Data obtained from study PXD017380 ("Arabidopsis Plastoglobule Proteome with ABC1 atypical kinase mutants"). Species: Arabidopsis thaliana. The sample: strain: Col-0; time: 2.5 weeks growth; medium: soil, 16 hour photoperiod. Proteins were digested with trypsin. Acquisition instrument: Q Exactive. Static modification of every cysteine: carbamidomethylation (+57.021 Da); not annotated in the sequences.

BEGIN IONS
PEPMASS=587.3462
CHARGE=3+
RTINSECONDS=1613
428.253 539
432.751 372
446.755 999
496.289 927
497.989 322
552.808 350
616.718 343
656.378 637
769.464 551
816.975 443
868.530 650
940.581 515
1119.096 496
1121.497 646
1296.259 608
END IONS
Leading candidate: KKQEGLHAVIVEVGPR (confidence 90%)
Mods: none
Calculated mass: 1759.0105 Da
Mass error: +3.6 ppm
Share of listed intensity explained: 45%
Cleavages seen: 3 of 15
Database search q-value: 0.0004
Measured neutral mass: 1759.017 Da
Residues the ladder does not order: K1-A8, V11-R16
Peak identities: y6 = 656.378, y7 = 769.464, y8 = 868.530, b8^2+ = 446.755, b9^2+ = 496.289